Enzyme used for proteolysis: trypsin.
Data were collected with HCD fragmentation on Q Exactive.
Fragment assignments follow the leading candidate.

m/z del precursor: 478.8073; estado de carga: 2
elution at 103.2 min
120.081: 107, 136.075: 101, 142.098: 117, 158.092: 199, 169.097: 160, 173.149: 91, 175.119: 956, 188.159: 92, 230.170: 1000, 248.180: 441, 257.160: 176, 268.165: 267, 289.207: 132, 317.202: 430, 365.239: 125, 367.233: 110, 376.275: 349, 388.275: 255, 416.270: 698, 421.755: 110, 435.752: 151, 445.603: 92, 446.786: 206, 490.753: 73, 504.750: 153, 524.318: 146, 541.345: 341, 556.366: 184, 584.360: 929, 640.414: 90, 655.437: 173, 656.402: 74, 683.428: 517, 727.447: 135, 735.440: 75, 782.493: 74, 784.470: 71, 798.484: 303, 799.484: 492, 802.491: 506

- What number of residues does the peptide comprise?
  It contains 7 residues.

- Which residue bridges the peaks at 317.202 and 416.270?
  Spacing 99.068 -> valine (V), residue mass 99.068.

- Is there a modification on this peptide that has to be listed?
  Yes. To report: a TMT 6/10/11-plex tag on the N-terminus.

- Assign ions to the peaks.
    175.119 y1 +R
  541.345 y5
  640.414 y6 +V
  317.202 b1 +[TMT6plex]-S
  416.270 b2 +V
  584.360 b4 +PA
  683.428 b5 +V
  782.493 b6 +V
  158.092 y1-NH3
  257.160 y2-NH3
  524.318 y5-NH3
  289.207 a1
  388.275 a2
  556.366 a4
  655.437 a5
  169.097 internal PA
  268.165 internal VPA
  367.233 internal VPAV
  230.170 cleaved tag

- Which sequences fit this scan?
  [TMT6plex]-SVPAVVR (secure, 99%)

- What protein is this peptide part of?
  Tudor domain-containing protein 7 (TDRD7, Q8NHU6), residues 55 to 61.

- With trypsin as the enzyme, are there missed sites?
  None.